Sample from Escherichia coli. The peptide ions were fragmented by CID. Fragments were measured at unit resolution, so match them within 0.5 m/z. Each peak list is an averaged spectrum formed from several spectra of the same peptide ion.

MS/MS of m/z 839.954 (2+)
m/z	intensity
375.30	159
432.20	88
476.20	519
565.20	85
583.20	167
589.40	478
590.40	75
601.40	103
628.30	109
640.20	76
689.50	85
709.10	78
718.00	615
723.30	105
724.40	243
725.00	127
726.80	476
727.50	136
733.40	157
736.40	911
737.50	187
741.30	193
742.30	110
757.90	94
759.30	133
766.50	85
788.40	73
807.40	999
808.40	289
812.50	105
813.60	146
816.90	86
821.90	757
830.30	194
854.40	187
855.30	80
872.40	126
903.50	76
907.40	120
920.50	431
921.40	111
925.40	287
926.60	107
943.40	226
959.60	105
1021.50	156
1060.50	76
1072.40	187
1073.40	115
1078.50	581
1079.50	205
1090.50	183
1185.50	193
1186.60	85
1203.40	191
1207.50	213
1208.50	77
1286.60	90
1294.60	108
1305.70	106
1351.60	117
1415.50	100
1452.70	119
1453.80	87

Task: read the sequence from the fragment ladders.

Taking the precursor at m/z 839.954 with its charge of 2+, we get a neutral mass of 1677.893 Da.

y series, C-terminal end first, starting from the mass of water plus a proton (19.018):
y ion 375.30: +356.28 = residues not identified by this step
y ion 476.20: +100.90 = T
y ion 589.40: +113.20 = L/I
y ion 736.40: +147.00 = F
y ion 807.40: +71.00 = A
y ion 920.50: +113.10 = L/I
y ion 1021.50: +101.00 = T
y ion 1078.50: +57.00 = G
y ion 1207.50: +129.00 = E
y ion 1294.60: +87.10 = S
y ion 1351.60: +57.00 = G
y ion 1452.70: +101.10 = T
Gap from the last y ion to MH+: 226.20 = a gap (could be E + P, or L/I + L/I, in either order)

b series, read from the N-terminus, starting from a proton (1.007):
b ion 601.40: +600.39 = residues not identified by this step
b ion 759.30: +157.90 = a gap (could be A + S, or G + T, in either order)
b ion 872.40: +113.10 = L/I
b ion 943.40: +71.00 = A
b ion 1090.50: +147.10 = F

Reading, N- to C-terminus: <gap 226.20>TGSEGTLAFLT<gap 356.28> (unresolved stretches are given as masses). L = Leu or Ile.

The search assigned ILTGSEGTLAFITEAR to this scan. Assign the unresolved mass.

226.20 Da is IL, whose residues add up to 226.168.
356.28 Da is EAR, whose residues add up to 356.181.
Total: 1677.894 Da calculated, 1677.893 Da from the precursor.

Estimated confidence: 99%
Peak identities: y3 (375.30) | y4 (476.20) | y5 (589.40) | y6 (736.40) | y7 (807.40) | y8 (920.50) | y9 (1021.50) | y10 (1078.50) | y11 (1207.50) | y12 (1294.60) | y13 (1351.60) | y14 (1452.70) | y14(2+) (726.80) | b6 (601.40) | b8 (759.30) | b9 (872.40) | b10 (943.40) | b11 (1090.50) | y8-17 (903.50) | y10-18 (1060.50) | y14-18(2+) (718.00) | b6-18 (583.20) | b7-18 (640.20) | b8-18 (741.30) | b9-18 (854.40) | b10-18 (925.40) | b13-18 (1286.60) | y5+i (590.40) | y6+i (737.50) | b8-18+i (742.30) | y7+i (808.40) | b9-18+i (855.30) | y8+i (921.40) | b10-18+i (926.60) | y10+i (1079.50) | y11+i (1208.50) | y14+i (1453.80)